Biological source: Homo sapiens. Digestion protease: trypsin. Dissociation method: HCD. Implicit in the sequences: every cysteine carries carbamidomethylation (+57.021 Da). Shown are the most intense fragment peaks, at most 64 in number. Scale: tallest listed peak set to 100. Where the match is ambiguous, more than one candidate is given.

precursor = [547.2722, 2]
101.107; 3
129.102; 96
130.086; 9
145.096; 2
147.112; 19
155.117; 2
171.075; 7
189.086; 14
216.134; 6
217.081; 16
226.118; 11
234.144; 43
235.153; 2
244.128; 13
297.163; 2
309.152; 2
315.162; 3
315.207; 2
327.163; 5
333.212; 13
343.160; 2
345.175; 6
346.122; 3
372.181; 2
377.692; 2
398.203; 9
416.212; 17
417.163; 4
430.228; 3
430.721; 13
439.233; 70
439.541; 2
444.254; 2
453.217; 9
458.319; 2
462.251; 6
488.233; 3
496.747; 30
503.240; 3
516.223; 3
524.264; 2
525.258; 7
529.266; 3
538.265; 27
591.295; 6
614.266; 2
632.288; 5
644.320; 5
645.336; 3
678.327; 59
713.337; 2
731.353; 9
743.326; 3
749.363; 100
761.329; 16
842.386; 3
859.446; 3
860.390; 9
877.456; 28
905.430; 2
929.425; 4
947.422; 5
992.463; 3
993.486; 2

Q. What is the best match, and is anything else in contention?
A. TDKASEEVSK, confident

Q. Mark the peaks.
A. imm(K) = 101.107; y1-H2O = 129.102; y1-NH3 = 130.086; y1 = 147.112; a2 = 189.086; y2-H2O = 216.134; b2 = 217.081; y2 = 234.144; internal DK = 244.128; internal DKA = 315.162; b3-H2O = 327.163; y3 = 333.212; b3 = 345.175; internal SEE = 346.122; b4-H2O = 398.203; b4 = 416.212; y8-H2O 2+ = 430.228; y8-NH3 2+ = 430.721; y8 2+ = 439.233; y4 = 462.251; y9-NH3 2+ = 488.233; y9 2+ = 496.747; b5 = 503.240; p-H2O 2+ = 538.265; y5 = 591.295; b6 = 632.288; y6 = 678.327; y7-H2O = 731.353; y7 = 749.363; b7 = 761.329; b8-H2O = 842.386; y8-H2O = 859.446; b8 = 860.390; y8 = 877.456; b9-H2O = 929.425; b9 = 947.422

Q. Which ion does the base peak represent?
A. The annotation at m/z 749.363 is y7, which stands for the last 7 residues (ASEEVSK), charge 1+.

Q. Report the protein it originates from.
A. Calcium-binding protein 39-like (CAB39L, Q9H9S4), residues 35 to 44.

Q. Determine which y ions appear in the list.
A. y1, y2, y3, y4, y5, y6, y7, y8 and y9.